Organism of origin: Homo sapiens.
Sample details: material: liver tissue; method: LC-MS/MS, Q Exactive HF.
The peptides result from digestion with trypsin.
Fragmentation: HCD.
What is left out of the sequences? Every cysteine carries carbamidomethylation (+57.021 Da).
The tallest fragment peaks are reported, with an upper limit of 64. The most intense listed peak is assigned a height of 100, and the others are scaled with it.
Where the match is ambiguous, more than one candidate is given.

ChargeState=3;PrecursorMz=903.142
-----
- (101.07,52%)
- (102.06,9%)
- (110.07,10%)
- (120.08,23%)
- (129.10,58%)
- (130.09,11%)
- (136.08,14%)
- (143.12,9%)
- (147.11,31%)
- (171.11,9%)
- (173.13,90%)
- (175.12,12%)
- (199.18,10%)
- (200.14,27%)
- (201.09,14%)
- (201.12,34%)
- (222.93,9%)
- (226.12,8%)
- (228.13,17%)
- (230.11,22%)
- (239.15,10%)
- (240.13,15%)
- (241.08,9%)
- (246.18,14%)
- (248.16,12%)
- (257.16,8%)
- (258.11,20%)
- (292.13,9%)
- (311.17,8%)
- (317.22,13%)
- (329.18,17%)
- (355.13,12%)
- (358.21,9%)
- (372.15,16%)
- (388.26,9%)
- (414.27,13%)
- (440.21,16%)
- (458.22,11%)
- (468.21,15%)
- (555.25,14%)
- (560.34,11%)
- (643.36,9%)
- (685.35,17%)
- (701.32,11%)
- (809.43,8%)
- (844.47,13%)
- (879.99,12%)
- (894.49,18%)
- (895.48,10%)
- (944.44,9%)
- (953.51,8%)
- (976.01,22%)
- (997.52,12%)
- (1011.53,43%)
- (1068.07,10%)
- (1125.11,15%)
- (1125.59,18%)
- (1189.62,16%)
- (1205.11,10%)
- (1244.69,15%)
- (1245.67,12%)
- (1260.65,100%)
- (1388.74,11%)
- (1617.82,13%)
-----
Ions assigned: {"147.11": "y1 +K", "246.18": "y2 +V", "317.22": "y3 +A", "388.26": "y4 +A", "560.34": "y6 +TA", "1260.65": "y12", "1388.74": "y13 +K", "809.43": "y15²⁺ +TQ", "894.49": "y17²⁺ +GL", "976.01": "y18²⁺ +Y", "1011.53": "y19²⁺ +A", "1068.07": "y20²⁺ +I", "1125.11": "y21²⁺ +N", "1189.62": "y22²⁺ +E", "201.12": "b2 +SL", "329.18": "b3 +Q", "458.22": "b4 +E", "685.35": "b6 +NI", "129.10": "y1-H2O", "130.09": "y1-NH3", "311.17": "b3-H2O", "440.21": "b4-H2O", "555.25": "b5-NH3", "173.13": "a2", "143.12": "int GL-CO", "171.11": "int GL", "200.14": "int NI-CO", "228.13": "int NI", "230.11": "int TQ", "257.16": "int QK", "258.11": "int QE", "292.13": "int AYG", "358.21": "int TQK", "101.07": "Imm-Q", "102.06": "Imm-E", "136.08": "Imm-Y"}
Candidates, best first:
- SLQENIAYGLTQKPTMEEITAAAVK with an M+1 precursor [90%]
Modifications: none
Elemental formula: C118H196N30O40S
Share of listed intensity explained: 70%
Backbone bonds with an ion: 15 of 24
Order taken from the database: S1-L2, G9-L10, T11-Q12, P14-I19, T20-A21